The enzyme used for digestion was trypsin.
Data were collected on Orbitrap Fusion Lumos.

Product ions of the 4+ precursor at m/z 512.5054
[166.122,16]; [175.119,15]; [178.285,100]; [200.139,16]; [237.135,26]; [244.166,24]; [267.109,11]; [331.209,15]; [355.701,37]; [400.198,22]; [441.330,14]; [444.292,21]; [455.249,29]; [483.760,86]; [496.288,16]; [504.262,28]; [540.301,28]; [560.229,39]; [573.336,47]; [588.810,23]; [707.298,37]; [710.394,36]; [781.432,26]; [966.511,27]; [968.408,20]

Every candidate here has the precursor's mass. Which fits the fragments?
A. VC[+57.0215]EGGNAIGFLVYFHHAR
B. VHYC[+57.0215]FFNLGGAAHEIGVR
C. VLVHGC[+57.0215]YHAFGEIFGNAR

B. Looking at matched b and y ions, we get 1 for A, 16 for B and 1 for C.

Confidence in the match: very strong, 99%
Assigned peaks:
175.12,y(1)
237.14,b(2)
267.11,HE internal
331.21,y(3)
355.70,y(6)(2+)
400.20,b(3)
444.29,y(4)
455.25,y(9)(2+)
483.76,y(10)(2+)
540.30,y(11)(2+)
560.23,b(4)
573.34,y(5)
588.81,y(12)-NH3(2+)
707.30,b(5)
710.39,y(6)
781.43,y(7)
966.51,y(10)
968.41,b(7)